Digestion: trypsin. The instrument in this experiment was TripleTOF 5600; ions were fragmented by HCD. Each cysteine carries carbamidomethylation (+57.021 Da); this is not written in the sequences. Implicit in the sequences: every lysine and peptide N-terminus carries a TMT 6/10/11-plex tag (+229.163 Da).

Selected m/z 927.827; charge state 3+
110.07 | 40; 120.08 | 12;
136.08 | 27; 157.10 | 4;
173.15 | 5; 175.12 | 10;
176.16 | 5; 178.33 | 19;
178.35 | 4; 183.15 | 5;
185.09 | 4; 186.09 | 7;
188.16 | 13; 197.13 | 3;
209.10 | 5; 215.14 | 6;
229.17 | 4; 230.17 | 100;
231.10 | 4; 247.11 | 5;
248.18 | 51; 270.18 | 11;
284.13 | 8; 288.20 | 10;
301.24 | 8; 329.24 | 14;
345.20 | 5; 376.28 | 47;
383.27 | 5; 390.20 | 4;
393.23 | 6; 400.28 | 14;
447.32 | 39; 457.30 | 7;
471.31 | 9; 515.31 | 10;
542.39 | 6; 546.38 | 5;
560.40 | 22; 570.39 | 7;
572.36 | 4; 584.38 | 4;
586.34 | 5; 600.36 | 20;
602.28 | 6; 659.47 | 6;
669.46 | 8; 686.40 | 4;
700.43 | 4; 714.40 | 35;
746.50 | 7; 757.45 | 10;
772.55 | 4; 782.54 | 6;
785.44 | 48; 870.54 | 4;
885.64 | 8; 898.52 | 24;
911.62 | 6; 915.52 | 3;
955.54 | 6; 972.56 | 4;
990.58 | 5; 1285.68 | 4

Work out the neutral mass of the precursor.
2780.459 Da, i.e. (m/z − 1.00728) × 3.

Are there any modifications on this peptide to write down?
Nope.

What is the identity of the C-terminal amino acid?
Lysine, K.

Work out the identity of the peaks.
136.08 [Imm-Y]; 186.09 [internal NA]; 230.17 [tag ion]; 231.10 [internal TE]; 301.24 [a1]; 329.24 [b1]; 376.28 [y1]; 400.28 [b2]; 447.32 [y2]; 471.31 [b3]; 542.39 [y3-H2O]; 560.40 [y3]; 572.36 [a4]; 600.36 [b4]; 659.47 [y4]; 714.40 [b5]; 746.50 [y5]; 757.45 [a6]; 785.44 [b6]; 898.52 [b7]; 955.54 [b8]; 972.56 [y7-H2O]; 990.58 [y7]; 1285.68 [b11]

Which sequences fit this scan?
VAAENAIGQSDYTEIEDSVLAK (confident)